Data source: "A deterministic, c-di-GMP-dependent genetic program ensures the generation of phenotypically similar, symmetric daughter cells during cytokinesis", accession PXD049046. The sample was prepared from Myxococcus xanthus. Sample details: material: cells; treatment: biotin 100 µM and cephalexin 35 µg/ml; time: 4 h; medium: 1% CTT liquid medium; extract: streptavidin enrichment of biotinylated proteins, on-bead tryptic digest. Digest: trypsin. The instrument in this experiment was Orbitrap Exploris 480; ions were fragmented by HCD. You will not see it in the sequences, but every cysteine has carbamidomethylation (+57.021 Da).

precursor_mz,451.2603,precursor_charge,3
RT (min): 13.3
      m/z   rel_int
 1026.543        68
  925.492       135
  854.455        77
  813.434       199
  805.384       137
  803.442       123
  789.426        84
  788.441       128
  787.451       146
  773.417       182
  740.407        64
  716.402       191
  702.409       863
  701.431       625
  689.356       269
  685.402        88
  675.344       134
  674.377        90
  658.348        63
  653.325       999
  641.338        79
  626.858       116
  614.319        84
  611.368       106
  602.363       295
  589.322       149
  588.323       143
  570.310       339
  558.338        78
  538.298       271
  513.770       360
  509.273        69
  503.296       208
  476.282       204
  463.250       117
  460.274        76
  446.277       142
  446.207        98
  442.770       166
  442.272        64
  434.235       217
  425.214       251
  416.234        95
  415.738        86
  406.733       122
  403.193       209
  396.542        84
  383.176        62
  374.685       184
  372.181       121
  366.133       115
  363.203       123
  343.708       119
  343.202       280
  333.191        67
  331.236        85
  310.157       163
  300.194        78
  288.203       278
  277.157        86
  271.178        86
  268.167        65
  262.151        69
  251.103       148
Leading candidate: VLITANEGPRGPK
Assignment confidence: 0.90
Calculated mass: 1350.7619 Da; Precursor error: -2.1 ppm; Intensity explained: 13%; Bond coverage: 7 of 12; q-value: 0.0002; Precursor neutral mass: 1350.759 Da; Order not shown by the fragments: G8-K13
Fragment matches:
463.25: y9++
513.77: y10++
570.31: y11++
611.37: y6
626.86: y12++
740.41: y7
854.46: y8
925.49: y9
1026.54: y10
Further peaks fit a co-eluting peptide: TVVVTVQR, charge 2, m/z 451.28; its peaks: b3 300.19, y4 503.30, y5 602.36, y6 701.43